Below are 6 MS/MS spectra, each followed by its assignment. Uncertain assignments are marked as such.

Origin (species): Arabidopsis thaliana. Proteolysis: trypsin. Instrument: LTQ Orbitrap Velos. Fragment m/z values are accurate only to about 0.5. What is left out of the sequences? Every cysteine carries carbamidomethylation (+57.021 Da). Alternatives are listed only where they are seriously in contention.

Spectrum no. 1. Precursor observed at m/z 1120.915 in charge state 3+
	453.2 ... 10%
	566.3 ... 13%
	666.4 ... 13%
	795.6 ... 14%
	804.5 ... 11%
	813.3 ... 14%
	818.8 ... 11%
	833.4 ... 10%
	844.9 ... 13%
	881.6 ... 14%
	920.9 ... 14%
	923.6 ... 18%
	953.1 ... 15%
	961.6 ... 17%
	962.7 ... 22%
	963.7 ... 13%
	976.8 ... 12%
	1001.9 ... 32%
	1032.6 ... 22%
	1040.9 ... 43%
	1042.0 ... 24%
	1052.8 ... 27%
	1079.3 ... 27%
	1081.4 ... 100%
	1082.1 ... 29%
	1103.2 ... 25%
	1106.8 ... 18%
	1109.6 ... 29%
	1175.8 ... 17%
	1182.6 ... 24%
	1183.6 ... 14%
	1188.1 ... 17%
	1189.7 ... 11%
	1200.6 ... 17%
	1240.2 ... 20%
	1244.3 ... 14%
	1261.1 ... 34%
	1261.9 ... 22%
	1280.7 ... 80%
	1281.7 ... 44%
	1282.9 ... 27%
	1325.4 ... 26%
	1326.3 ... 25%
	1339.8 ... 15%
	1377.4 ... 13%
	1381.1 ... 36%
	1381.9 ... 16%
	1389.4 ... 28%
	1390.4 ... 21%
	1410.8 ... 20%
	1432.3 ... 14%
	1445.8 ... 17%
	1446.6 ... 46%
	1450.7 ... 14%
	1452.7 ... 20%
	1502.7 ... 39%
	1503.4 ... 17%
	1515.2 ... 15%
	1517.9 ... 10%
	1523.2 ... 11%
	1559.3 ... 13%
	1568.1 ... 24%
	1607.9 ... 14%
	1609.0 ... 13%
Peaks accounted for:
- 453.2: b3-H2O+
- 566.3: b4-H2O+
- 795.6: y7+
- 818.8: y14++
- 923.6: y8+
- 976.8: b16++
- 1001.9: y17++ or y26+++
- 1040.9: b17++
- 1052.8: y18++
- 1081.4: y19++
- 1182.6: b9-H2O+
- 1188.1: y21++
- 1200.6: b9+
- 1261.1: y22++
- 1280.7: y11+
- 1281.7: y11+ isotope
- 1325.4: y23++
- 1389.4: y24++
- 1445.8: y25++
- 1450.7: b24++
- 1502.7: y26++
- 1607.9: b27++
Possible peptides:
1) [+42.0106]-WELLQQM[+15.9949]NVGTRPINLEPIFQGYIDSLK	0.75

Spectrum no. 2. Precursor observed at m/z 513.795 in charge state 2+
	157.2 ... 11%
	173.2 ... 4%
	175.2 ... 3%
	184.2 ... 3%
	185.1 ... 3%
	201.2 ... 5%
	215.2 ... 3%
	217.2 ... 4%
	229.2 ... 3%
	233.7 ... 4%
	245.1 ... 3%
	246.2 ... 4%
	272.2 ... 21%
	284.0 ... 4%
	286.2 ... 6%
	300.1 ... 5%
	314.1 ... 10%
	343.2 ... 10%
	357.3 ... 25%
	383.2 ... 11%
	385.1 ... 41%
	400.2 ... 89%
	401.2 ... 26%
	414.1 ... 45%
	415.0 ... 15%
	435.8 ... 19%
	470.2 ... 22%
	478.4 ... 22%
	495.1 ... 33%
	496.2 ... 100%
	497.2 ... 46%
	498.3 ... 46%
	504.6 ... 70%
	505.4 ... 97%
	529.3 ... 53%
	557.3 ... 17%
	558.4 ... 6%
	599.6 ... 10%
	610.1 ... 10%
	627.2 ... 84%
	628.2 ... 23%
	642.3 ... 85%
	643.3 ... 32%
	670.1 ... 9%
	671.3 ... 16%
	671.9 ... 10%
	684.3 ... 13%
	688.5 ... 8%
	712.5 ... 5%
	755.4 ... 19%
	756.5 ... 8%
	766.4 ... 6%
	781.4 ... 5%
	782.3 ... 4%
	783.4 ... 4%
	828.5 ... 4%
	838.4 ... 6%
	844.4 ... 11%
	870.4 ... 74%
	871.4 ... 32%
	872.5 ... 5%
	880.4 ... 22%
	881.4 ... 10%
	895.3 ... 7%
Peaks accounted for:
- 157.2: y1-H2O+
- 175.2: y1+
- 201.2: a1+
- 229.2: b1+
- 272.2: y2+
- 286.2: b2+
- 357.3: a3+
- 385.1: b3+ or y3+
- 400.2: y7++
- 504.6: parent-H2O++
- 642.3: y5+ or b5+
- 755.4: b6+
- 756.5: b6+ isotope
- 781.4: y7-NH3+
Possible peptides:
1) [+42.0106]-WGVTRLPR	0.65
2) EVLRWAPR	0.05
The evidence is split between these peptides.

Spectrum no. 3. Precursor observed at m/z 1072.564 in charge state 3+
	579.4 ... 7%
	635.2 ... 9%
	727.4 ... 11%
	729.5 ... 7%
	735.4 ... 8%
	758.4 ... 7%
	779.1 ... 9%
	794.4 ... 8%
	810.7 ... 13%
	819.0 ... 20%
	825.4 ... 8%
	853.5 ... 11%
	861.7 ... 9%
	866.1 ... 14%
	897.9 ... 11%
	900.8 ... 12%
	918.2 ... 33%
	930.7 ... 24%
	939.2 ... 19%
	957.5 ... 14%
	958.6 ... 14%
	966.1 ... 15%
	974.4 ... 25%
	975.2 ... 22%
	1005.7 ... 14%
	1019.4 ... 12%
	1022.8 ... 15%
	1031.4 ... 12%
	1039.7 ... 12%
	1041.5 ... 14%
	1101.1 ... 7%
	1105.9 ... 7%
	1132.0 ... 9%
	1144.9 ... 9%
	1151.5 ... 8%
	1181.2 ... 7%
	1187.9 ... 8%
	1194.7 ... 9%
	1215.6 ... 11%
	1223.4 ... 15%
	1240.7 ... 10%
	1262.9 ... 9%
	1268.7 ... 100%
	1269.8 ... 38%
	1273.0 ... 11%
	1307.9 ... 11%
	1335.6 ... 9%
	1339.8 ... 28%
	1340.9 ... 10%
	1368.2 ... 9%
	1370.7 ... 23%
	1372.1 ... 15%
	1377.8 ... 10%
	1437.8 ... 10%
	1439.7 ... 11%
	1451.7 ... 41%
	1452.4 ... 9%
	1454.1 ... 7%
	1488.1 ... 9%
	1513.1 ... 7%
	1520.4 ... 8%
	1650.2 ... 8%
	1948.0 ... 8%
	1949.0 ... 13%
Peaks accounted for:
- 727.4: y7+
- 825.4: y15++
- 939.2: b19++
- 957.5: y9+
- 974.4: b20++
- 1041.5: y10-NH3+
- 1194.7: b24++
- 1268.7: y12+
- 1269.8: y12+ isotope
- 1339.8: y13+
- 1340.9: y13+ isotope
- 1451.7: b29++
- 1948.0: b20+
Possible peptides:
1) IIGFHGSAGGNLNSLGAYFAPLTT[+27.9949]TTPLTPAK	0.30
2) IIGFHGSAGGNLNSLGAYFAPLTTT[+27.9949]TPLTPAK	0.05
Too few site-determining ions to place the modification firmly.

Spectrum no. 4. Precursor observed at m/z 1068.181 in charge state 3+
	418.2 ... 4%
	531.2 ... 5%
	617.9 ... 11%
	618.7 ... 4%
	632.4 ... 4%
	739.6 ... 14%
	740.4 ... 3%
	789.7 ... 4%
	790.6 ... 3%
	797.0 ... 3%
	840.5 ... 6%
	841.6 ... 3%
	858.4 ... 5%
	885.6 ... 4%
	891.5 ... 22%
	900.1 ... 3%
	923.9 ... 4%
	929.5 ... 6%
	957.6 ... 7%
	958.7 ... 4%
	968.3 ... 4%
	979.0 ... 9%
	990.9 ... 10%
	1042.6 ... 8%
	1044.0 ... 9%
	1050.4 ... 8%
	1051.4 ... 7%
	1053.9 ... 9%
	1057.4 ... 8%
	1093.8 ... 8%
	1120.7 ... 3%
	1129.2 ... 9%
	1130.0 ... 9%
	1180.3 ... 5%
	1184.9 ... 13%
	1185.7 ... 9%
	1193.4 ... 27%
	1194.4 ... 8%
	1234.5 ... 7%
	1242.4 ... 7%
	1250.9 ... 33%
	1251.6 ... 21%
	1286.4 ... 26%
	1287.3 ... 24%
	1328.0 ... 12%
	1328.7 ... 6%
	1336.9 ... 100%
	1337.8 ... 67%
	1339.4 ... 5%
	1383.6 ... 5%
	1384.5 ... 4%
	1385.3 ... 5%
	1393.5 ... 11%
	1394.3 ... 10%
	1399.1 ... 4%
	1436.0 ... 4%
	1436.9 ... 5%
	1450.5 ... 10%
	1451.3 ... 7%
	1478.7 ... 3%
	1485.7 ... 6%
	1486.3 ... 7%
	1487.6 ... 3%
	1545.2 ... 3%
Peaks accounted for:
- 418.2: b3+
- 531.2: b4+
- 617.9: y11++
- 632.4: b5+
- 739.6: y13++
- 840.5: y15++
- 891.5: y24+++
- 979.0: y17++
- 1093.8: y19++
- 1129.2: y20++
- 1193.4: y21++
- 1234.5: y11+
- 1250.9: y22++
- 1251.6: b22++
- 1286.4: y23++
- 1328.0: y24-H2O++ or y24-NH3++
- 1336.9: y24++
- 1393.5: y25++ or b12-NH3+
- 1450.5: y26++
Possible peptides:
1) [+27.9949]-FQNITADQATEYLSDKDFGESIVRPSSR	0.85
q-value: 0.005 | Residues whose order the peaks leave open: F1-Q2, T10-E11, Y12-L13, S14-D15, K16-D17, F18-I22, V23-R28

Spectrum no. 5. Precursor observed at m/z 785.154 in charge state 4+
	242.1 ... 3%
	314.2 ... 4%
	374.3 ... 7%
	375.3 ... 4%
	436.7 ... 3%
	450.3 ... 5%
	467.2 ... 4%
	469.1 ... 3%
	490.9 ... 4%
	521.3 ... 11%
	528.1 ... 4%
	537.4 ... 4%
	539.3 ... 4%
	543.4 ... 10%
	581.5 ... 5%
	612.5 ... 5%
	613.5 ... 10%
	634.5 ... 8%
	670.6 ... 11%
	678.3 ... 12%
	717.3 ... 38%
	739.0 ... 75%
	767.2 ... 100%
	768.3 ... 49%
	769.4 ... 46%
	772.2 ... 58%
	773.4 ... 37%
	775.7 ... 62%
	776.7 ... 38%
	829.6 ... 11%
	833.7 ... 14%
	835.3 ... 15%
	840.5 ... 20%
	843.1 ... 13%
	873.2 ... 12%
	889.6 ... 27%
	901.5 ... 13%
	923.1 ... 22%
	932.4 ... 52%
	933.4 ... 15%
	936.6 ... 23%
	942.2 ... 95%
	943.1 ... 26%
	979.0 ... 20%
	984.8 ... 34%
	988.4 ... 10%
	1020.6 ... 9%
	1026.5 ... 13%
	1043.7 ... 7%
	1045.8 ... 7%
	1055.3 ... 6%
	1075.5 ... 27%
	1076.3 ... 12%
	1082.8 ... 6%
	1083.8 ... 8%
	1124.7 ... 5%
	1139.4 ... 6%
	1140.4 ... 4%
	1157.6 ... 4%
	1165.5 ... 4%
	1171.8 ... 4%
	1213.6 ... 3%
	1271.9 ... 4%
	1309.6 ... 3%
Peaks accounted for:
- 314.2: b3+
- 450.3: y3+
- 521.3: y4+
- 543.4: b10++
- 634.5: y5+
- 670.6: y11++
- 717.3: y18+++
- 833.7: y14++
- 835.3: b22+++
- 840.5: y21+++
- 843.1: b15++
- 923.1: y23+++
- 942.2: y24+++
- 984.8: y25+++
- 988.4: b9+
- 1026.5: y17++
- 1075.5: y18++
- 1139.4: y19++
Possible peptides:
1) ANQGTM[+15.9949]LQKPEQENVLLHAQQQIAFQR as its M+1 isotope	0.80
2) ANQGTM[+15.9949]LQKPEQEN[+0.9840]VLLHAQQQIAFQR	0.10
The extra dalton could be deamidation or an isotope peak.

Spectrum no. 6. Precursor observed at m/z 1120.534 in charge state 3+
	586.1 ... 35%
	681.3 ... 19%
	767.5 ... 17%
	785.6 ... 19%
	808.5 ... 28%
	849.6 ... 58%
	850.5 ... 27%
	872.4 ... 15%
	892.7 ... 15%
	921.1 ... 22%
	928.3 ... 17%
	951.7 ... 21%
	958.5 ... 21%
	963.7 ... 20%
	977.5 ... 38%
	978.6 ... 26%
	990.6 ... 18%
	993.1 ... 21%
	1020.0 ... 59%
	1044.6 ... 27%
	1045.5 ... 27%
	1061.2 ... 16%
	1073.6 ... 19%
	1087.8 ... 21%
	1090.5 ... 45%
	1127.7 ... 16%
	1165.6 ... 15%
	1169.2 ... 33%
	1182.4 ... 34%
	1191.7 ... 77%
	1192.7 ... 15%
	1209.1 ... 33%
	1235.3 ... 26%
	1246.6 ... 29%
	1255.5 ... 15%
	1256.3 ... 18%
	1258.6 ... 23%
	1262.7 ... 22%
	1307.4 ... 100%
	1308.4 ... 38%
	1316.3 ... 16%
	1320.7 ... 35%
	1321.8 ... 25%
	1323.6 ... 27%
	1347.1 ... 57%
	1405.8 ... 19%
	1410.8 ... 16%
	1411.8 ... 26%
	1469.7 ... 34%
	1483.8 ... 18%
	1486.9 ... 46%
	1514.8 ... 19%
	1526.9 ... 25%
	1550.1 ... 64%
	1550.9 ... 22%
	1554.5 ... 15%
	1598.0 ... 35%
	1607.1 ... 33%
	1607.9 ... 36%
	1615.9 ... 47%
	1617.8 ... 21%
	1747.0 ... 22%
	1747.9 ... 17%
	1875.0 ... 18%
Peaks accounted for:
- 767.5: b7-H2O+
- 785.6: b7+
- 849.6: y7+
- 850.5: y7+ isotope
- 872.4: y14++
- 977.5: y8+
- 978.6: y8+ isotope
- 993.1: y16++
- 1044.6: y26+++
- 1073.6: y9-NH3+
- 1090.5: y9+
- 1191.7: y10+
- 1192.7: y10+ isotope
- 1256.3: b21++
- 1320.7: y11+
- 1321.8: y11+ isotope
- 1483.8: y12+
- 1607.1: b27++ or y27-H2O++
- 1615.9: y27++
- 1617.8: b14+
Possible peptides:
1) Q[+0.9840]VLDNLTMEKSDLEMQYETLQEELM[+15.9949]ALK	0.40
2) QVLDNLTMEKSDLEMQYETLQEELM[+15.9949]ALK as its M+1 isotope	0.25
3) QVLDN[+0.9840]LTMEKSDLEMQYETLQEELM[+15.9949]ALK	0.10
4) QVLDNLTMEKSDLEMQYETLQ[+0.9840]EELM[+15.9949]ALK	0.10
Protein match: Keratin, type I cytoskeletal 9 (KRT9, P35527)